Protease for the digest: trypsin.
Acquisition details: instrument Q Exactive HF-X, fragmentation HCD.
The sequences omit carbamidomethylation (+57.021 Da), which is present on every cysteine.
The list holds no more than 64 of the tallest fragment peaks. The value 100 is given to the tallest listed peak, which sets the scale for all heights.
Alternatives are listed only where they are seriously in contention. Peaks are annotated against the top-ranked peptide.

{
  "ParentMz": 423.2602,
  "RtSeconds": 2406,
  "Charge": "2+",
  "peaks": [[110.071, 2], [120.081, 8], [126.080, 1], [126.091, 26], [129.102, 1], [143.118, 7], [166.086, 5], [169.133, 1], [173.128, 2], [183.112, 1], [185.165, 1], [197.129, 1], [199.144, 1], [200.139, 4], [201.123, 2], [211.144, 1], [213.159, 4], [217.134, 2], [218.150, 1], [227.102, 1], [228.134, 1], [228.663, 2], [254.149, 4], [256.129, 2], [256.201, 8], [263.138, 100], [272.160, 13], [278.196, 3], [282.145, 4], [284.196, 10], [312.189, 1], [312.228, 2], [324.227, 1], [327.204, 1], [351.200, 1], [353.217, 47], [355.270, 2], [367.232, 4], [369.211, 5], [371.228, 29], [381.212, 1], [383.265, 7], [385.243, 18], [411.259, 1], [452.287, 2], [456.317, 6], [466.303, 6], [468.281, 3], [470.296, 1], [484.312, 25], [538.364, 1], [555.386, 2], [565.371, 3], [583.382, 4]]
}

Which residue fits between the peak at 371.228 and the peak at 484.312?
Between the peaks lies a gap of 113.084, matching leucine or isoleucine (L/I), for which the residue mass is 113.084.

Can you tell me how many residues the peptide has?
It contains 7 residues.

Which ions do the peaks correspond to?
y1 +F (166.086), y2 +P (263.138), b2 +VT (201.123), b3 +K(ac) (371.228), b4 +L (484.312), b5 +V (583.382), b2-H2O (183.112), b3-H2O (353.217), b4-H2O (466.303), b5-H2O (565.371), a2 (173.128), a4 (456.317), a5 (555.386), int. VP-CO (169.133), int. LV-CO (185.165), int. VP (197.129), int. LV (213.159), int. TK(ac)-H2O (254.149), int. K(ac)L-CO (256.201), int. TK(ac) (272.160), int. K(ac)L (284.196), int. TK(ac)L-H2O (367.232), int. K(ac)LV (383.265), int. TK(ac)L (385.243), imm(F) (120.081), imm(K(ac)-NH3) (126.091), imm(K(ac)) (143.118)

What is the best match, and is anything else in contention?
  VTK(ac)LVPF [98%]

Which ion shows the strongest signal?
m/z 263.138 = y2; the last 2 residues (PF), charge 1+.

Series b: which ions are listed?
b2, b3, b4 and b5.

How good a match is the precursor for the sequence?
The error is 0.0 ppm, given a calculated m/z of 423.2602.